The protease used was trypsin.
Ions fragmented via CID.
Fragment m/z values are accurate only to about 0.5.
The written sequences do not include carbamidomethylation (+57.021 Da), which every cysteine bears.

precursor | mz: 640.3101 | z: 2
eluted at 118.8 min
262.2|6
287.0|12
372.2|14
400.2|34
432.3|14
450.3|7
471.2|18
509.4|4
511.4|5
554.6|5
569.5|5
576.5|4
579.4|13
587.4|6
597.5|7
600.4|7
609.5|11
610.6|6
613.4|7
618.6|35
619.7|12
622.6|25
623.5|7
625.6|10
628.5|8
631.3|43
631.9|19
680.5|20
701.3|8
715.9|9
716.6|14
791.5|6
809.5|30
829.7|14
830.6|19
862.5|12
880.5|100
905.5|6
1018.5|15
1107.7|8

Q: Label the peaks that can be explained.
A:
ion	m/z
y2 +DK	262.2
y4 +GL	432.3
y5 +F	579.4
y6 +T	680.5
y7 +E	809.5
y8 +A	880.5
y10 +NI	1107.7
y10^2	554.6
b2 +[+43.0058]-EN	287.0
b3 +I	400.2
b4 +A	471.2
b5 +E	600.4
b6 +T	701.3
b8 +FG	905.5
b9 +L	1018.5
y7-H2O	791.5
y8-H2O	862.5
b7-H2O	830.6
a3	372.2
p-H2O^2	631.3

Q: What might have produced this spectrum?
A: [+43.0058]-ENIAETFGLDK
Conf.: high